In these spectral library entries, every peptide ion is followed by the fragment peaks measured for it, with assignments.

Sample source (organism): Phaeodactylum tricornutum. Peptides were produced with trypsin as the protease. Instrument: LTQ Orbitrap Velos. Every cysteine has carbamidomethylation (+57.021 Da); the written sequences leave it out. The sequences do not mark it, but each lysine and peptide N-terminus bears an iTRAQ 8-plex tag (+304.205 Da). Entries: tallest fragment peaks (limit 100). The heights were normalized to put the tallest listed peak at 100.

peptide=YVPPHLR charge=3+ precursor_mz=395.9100
133.043	1	?
136.076	12	Y immonium
139.086	2	?
141.093	2	?
143.101	2	?
145.109	2	?
147.109	2	?
149.116	2	?
152.609	1	?
153.108	13	?
157.097	4	?
158.081	5	?
159.104	4	?
160.087	3	?
161.111	3	?
162.095	2	?
163.098	4	?
163.110	1	?
173.129	2	?
175.119	7	y1
197.128	2	int(VP)
201.184	3	?
203.183	2	?
205.190	1	?
211.182	1	?
213.134	2	y3++
219.194	4	?
221.194	2	?
223.201	1	?
234.639	1	?
239.175	1	?
261.661	10	y4++
274.686	2	?
276.692	7	?
284.173	2	?
288.203	2	y2
305.209	15	?
310.187	88	y5++
322.236	2	?
332.701	1	?
337.658	7	?
359.720	2	y6++
369.254	1	?
389.902	1	precursor-H2O+++
418.294	4	?
425.262	8	y3
425.798	1	?
440.278	7	a1
451.315	7	?
452.284	1	?
467.270	7	?
468.273	100	b1
478.763	2	?
484.320	3	?
492.260	2	?
501.326	2	?
501.815	1	?
505.285	2	y4-NH3
522.314	56	y4
539.346	7	a2
552.362	5	?
556.987	1	?
566.340	4	?
567.341	55	b2
570.341	1	?
589.369	3	?
590.365	1	?
602.339	2	y5-NH3
614.415	1	?
619.367	87	y5
644.428	1	?
646.427	1	?
648.435	1	?
718.440	2	y6
881.496	1	?
Certainty: strong, 90%

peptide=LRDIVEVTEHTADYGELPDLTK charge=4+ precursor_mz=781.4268
102.054	3	E immonium
110.071	2	H immonium
136.075	4	Y immonium
185.092	4	int(PD-CO)
201.184	4	?
203.183	2	?
213.087	22	int(PD)
219.194	7	?
221.194	4	?
298.176	4	?
305.209	7	whole tag
315.691	3	?
326.171	13	int(LPD)
339.213	3	?
409.208	3	?
420.233	4	?
427.217	5	int(PDLT)
430.261	8	y5-H2O++
430.768	3	?
438.765	6	?
439.267	93	y5++
445.240	3	?
450.310	2	?
451.315	48	y1
495.810	12	y6++
499.947	3	?
509.767	3	?
533.323	4	?
552.362	44	y2
556.975	3	b12+++
564.397	5	?
573.323	4	?
595.320	20	b13+++
637.419	6	?
638.862	3	?
640.346	5	?
649.671	5	b14+++
659.354	5	?
665.446	19	y3
668.682	19	b15+++
680.395	4	b9++
702.365	17	?
706.025	3	?
711.367	6	?
711.696	95	b16+++
729.446	2	?
734.387	3	?
738.469	3	?
740.058	5	?
741.426	3	?
741.922	3	?
743.718	3	?
748.915	4	b10++
749.391	24	b17+++
761.934	6	?
762.188	4	?
776.930	2	precursor-H2O++++
777.178	9	precursor-NH3++++
777.428	5	precursor-NH3++++ isotope
779.485	4	?
799.441	4	b11++
806.430	4	?
811.423	3	?
820.082	8	b19+++
820.771	4	?
825.974	3	?
834.961	3	b12++
859.513	4	y5-H2O
876.530	6	?
877.526	99	y5
892.476	21	b13++
906.501	10	?
907.493	3	?
937.563	3	?
940.861	3	?
974.003	7	b14++
974.520	8	?
987.565	4	?
990.612	6	y6
1002.519	11	b15++
1036.521	6	?
1053.044	12	?
1058.035	5	b16-H2O++
1058.546	7	b16-H2O++ isotope
1058.896	5	?
1059.158	4	?
1066.515	5	?
1067.040	100	b16++
1109.587	8	?
1114.569	4	b17-H2O++
1115.081	7	b17-NH3++
1123.097	4	?
1123.582	64	b17++
1163.649	5	?
1176.655	3	?
1193.632	2	?
1229.620	11	b19++
1276.733	2	?
1311.739	5	?
1359.795	3	?
Certainty: very strong, 98%

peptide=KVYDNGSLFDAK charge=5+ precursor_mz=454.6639
110.071	12	?
136.076	26	Y immonium
141.102	4	?
143.100	3	?
143.117	6	?
145.108	4	?
149.115	4	?
153.108	37	?
157.097	13	?
158.082	8	?
159.076	7	int(DA-CO)
159.104	4	?
162.113	5	?
163.097	5	?
173.128	8	int(SL-CO)
175.119	5	?
187.072	5	int(DA)
187.144	13	?
201.124	6	int(SL)
201.184	10	?
203.184	8	?
205.191	5	?
217.096	4	?
219.194	21	?
221.194	9	?
223.201	9	?
226.160	4	y1++
233.165	9	?
235.107	7	int(FD-CO)
261.680	10	y2++
263.102	22	int(FD)
282.703	4	?
294.146	11	?
305.209	17	whole tag
312.155	18	?
319.187	4	y3++
323.215	3	?
344.178	4	?
349.712	4	?
368.759	7	?
369.256	60	b1++
376.184	4	int(LFD)
383.192	18	?
392.726	6	y4++
404.791	6	?
417.568	4	?
418.292	16	?
418.790	59	b2++
429.249	8	?
429.578	4	?
433.235	4	?
441.264	4	?
443.246	5	?
448.588	4	?
449.517	4	?
450.312	8	?
451.314	100	y1
452.259	6	?
472.288	7	?
474.940	5	?
475.315	4	?
480.616	13	?
490.294	5	?
490.798	6	?
500.322	17	b3++
522.352	44	y2
532.809	8	?
538.344	5	?
540.376	4	?
543.329	3	?
545.849	6	?
557.334	4	?
557.836	26	b4++
563.306	5	?
563.813	5	?
564.398	12	?
577.316	4	?
592.285	24	?
596.849	3	?
614.861	12	b5++
625.350	45	?
634.369	5	b6-H2O++
637.378	35	y3
643.365	28	b6++
649.690	5	?
655.700	6	?
669.362	9	?
672.882	4	?
677.878	33	b7-H2O++
681.890	8	?
686.392	4	?
686.885	37	b7++
705.369	19	?
732.417	4	?
734.426	8	b8-H2O++
734.912	7	b8-NH3++
740.496	4	?
743.427	8	b8++
772.445	7	?
784.452	9	y4
Certainty: very strong, 99%